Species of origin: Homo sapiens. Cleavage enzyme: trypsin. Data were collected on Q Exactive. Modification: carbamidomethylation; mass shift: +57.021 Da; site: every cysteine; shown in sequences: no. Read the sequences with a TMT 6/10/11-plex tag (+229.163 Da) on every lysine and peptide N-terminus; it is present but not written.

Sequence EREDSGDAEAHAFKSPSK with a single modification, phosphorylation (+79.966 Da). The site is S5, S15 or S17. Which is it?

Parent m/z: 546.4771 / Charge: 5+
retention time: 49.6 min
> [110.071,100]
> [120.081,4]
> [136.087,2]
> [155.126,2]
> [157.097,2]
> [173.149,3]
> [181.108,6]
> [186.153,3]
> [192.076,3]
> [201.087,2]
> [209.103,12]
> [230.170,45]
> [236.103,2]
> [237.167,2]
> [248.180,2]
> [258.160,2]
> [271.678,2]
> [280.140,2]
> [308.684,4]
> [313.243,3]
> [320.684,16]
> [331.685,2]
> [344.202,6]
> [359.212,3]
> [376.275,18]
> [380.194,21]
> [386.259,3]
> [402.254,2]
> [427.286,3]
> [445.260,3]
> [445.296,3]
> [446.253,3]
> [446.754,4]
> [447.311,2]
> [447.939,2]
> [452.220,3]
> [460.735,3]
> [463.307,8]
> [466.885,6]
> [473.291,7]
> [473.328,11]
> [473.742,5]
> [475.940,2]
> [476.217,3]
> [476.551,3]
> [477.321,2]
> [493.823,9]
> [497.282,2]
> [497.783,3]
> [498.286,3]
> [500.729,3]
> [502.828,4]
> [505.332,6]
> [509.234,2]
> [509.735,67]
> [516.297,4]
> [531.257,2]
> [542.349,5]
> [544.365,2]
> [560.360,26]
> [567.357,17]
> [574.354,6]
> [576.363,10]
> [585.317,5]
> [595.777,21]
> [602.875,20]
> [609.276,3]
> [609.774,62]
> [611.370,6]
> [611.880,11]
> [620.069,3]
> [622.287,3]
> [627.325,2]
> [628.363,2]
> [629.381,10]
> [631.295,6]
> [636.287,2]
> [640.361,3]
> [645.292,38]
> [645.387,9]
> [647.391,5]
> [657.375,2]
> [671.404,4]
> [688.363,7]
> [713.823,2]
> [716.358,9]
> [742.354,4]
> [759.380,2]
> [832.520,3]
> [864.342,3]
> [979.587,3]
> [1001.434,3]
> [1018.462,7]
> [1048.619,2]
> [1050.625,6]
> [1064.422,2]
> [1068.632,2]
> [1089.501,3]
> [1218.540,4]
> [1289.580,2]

y2+ at 463.307 and y3+ at 560.360 can be explained by S15 but not by S17. Judged by b7++ at 509.735, b9++ at 609.774 and b10++ at 645.292, the fit is to S15 and not to S5. The modification is on S15: EREDSGDAEAHAFKS(ph)PSK.

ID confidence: very high, 99%
Peak annotations:
110.071 → H immonium
120.081 → F immonium
181.108 → internal AH-CO
201.087 → internal AE
209.103 → internal AH
230.170 → whole tag
258.160 → b2++
271.678 → y3-H2O++
280.140 → internal AHA
359.212 → b1+
376.275 → y1+
380.194 → b4++
445.296 → y2-H2O+
452.220 → b6++
463.307 → y2+
476.217 → b11+++
476.551 → b11+++ 13C
493.823 → y5-H3PO4++
498.286 → b2-NH3+
500.729 → b7-H2O++
505.332 → internal FK
509.735 → b7++
542.349 → y3-H2O+
560.360 → y3+
567.357 → y6-H3PO4++
602.875 → y7-H3PO4++
609.774 → b9++
627.325 → b3-NH3+
629.381 → y4-H3PO4+
636.287 → b10-H2O++
645.292 → b10++
671.404 → y8-H3PO4++
713.823 → b11++
742.354 → b4-NH3+
759.380 → b4+
1001.434 → b7-NH3+
1018.462 → b7+
1089.501 → b8+
1218.540 → b9+
1289.580 → b10+